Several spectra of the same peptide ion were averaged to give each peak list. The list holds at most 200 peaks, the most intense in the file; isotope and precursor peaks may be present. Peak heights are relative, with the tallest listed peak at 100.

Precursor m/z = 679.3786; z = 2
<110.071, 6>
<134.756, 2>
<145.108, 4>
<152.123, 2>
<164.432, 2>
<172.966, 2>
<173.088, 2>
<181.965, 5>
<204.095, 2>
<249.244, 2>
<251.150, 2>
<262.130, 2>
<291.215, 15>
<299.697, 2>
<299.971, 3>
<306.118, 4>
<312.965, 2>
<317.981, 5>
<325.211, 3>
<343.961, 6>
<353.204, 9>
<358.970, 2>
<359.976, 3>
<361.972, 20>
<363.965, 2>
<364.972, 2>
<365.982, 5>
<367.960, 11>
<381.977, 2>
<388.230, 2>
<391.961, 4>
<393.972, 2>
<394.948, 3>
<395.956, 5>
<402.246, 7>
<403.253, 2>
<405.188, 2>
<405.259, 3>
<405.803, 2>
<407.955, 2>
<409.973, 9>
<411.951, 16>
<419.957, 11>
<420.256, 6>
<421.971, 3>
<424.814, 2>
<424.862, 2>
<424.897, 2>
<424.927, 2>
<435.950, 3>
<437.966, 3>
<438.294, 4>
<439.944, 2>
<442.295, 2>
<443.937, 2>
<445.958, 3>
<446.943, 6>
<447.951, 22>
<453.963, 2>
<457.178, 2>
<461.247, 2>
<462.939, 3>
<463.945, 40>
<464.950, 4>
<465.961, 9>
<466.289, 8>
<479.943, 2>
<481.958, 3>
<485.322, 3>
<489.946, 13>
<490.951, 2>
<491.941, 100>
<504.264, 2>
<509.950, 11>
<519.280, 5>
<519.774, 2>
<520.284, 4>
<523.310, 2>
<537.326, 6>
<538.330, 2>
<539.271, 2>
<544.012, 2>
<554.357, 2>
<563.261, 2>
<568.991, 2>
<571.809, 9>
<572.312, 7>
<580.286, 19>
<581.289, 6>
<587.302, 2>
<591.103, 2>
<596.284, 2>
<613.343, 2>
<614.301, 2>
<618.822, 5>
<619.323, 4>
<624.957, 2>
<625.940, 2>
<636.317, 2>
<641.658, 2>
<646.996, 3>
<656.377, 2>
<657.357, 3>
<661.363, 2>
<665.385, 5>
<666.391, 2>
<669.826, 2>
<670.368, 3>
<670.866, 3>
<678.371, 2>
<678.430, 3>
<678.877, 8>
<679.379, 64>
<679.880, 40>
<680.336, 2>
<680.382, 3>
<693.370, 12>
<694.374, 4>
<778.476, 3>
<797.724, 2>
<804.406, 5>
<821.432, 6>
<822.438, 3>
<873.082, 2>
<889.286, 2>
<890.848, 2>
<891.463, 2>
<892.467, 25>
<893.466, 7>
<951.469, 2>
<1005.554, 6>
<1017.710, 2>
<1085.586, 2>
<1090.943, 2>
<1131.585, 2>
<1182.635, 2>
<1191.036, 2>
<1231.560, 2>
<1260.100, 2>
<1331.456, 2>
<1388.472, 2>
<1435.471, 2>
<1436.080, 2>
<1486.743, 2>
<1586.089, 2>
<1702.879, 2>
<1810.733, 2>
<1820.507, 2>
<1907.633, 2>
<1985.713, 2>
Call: [iTRAQ4plex]-AHIAQLC[Carbamidomethyl]EK[iTRAQ4plex] (99%)
Theoretical neutral mass: 1356.7427 Da | Share of listed intensity explained: 37% | Order not fixed by the main ion series: none
Explained peaks:
mz,ion
110.071,H immonium
145.108,cleaved tag
291.215,y1+
325.211,a2+
353.204,b2+
402.246,y2-H2O+
403.253,y2-H2O+ isotope
420.256,y2+
438.294,a3+
461.247,b7-NH3++
466.289,b3+
537.326,b4+
538.330,b4+ isotope
563.261,y3-NH3+
571.809,y8++
572.312,y8++ isotope
580.286,y3+
581.289,y3+ isotope
665.385,b5+
666.391,b5+ isotope
670.368,precursor-H2O++
670.866,precursor-H2O++ isotope
679.379,precursor++
679.880,precursor++ isotope
680.382,precursor++ 2nd isotope
693.370,y4+
694.374,y4+ isotope
778.476,b6+
804.406,y5-NH3+
821.432,y5+
822.438,y5+ isotope
892.467,y6+
893.466,y6+ isotope
1005.554,y7+

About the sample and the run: The biological material was derived from Plasmodium falciparum. Fragmentation by HCD.